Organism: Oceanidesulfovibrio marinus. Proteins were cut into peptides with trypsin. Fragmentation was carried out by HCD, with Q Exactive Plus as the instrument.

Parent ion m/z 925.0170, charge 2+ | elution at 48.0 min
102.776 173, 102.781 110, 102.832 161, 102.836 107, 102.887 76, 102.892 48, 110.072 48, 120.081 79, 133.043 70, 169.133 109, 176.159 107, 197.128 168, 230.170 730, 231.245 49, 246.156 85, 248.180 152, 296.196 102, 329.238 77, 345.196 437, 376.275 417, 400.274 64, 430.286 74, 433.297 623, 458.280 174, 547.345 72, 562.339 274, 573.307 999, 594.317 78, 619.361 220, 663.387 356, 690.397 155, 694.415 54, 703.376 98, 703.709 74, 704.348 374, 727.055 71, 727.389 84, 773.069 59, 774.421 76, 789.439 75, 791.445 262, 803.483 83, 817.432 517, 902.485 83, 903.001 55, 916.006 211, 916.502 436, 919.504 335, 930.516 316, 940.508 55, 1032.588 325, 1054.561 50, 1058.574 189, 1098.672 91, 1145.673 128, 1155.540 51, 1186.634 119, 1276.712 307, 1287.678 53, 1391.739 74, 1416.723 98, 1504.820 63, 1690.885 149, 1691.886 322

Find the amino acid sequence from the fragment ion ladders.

The precursor is at m/z 925.0170, its charge is 2+, and its neutral mass is 1848.019 Da.

From the C-terminus, the y series, with water plus one proton (19.018) as its origin:
y1 376.275: +357.257 = K(+229.16)
y2 433.297: +57.022 = G
y3 562.339: +129.042 = E
y4 663.387: +101.048 = T
y5 791.445: +128.058 = Q
y6 919.504: +128.059 = Q
y7 1032.588: +113.084 = L/I
y8 1145.673: +113.085 = L/I
y9 1276.712: +131.039 = M
y10 1391.739: +115.027 = D
y11 1504.820: +113.081 = L/I
MH+ exceeds the last y ion by 344.21, corresponding to D with the terminal +229.16

From a start of one proton (1.007), the b ions read from the N-terminal end:
b1 345.196: +344.189 = D with the terminal +229.16
b2 458.280: +113.084 = L/I
b3 573.307: +115.027 = D
b4 704.348: +131.041 = M
b5 817.432: +113.084 = L/I
b6 930.516: +113.084 = L/I
b7 1058.574: +128.058 = Q
b8 1186.634: +128.060 = Q
b9 1287.678: +101.044 = T
b10 1416.723: +129.045 = E
Difference between MH+ less water and the last b ion: 414.29 = a gap that fits G + K(+229.16) (order open)

Peptide matched to the spectrum: [TMT6plex]-DLDMLLQQTEGK[TMT6plex], computed mass 1848.007 Da. The steps do not tell L from I, so the letters chosen there are not shown by the ladders.

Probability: 90%
Fragment matches: 230.170 -> whole tag, 345.196 -> b1, 376.275 -> y1, 430.286 -> a2, 433.297 -> y2, 458.280 -> b2, 562.339 -> y3, 573.307 -> b3, 663.387 -> y4, 704.348 -> b4, 774.421 -> y5-NH3, 789.439 -> a5, 791.445 -> y5, 817.432 -> b5, 902.485 -> y6-NH3, 916.006 -> precursor-H2O²⁺, 916.502 -> precursor-NH3²⁺, 919.504 -> y6, 930.516 -> b6, 1032.588 -> y7, 1058.574 -> b7, 1145.673 -> y8, 1186.634 -> b8, 1276.712 -> y9, 1287.678 -> b9, 1391.739 -> y10, 1416.723 -> b10, 1504.820 -> y11